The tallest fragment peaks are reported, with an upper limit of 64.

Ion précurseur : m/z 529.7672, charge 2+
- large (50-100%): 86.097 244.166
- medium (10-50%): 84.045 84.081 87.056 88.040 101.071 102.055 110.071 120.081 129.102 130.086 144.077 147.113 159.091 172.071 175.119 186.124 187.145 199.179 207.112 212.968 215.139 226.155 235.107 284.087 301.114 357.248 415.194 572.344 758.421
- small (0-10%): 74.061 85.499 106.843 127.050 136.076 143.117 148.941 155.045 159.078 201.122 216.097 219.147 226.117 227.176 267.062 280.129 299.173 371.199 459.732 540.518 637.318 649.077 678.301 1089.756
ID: NGEWSQLPK
Estimated probability: 99%
Formula: C47H71N13O15
Monoisotopic mass: 1057.5193 Da
Precursor error: +0.6 ppm
Backbone bonds with an ion: 6 of 8
Measured neutral mass: 1057.520 Da
Identified fragments:
- 84.045: imm(E-H2O)
- 84.081: imm(K-NH3)
- 86.097: imm(L/I)
- 87.056: a1
- 101.071: imm(Q)
- 102.055: imm(E)
- 129.102: y1-H2O
- 130.086: y1-NH3
- 144.077: a2
- 147.113: y1
- 155.045: b2-NH3
- 159.091: imm(W)
- 172.071: b2
- 216.097: int SQ
- 226.155: y2-H2O
- 244.166: y2
- 284.087: b3-NH3
- 301.114: b3
- 357.248: y3
- 371.199: y6-NH3(2+)
- 572.344: y5
- 758.421: y6

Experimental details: Taxon: Bos taurus. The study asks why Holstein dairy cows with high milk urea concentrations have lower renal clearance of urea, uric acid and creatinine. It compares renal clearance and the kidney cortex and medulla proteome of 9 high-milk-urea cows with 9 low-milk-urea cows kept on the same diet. Sample details: strain: German Holstein; material: kidney cortex and medulla; medium: total mixed ration, 15% crude protein. Protease: trypsin. These spectra were measured on Q Exactive HF.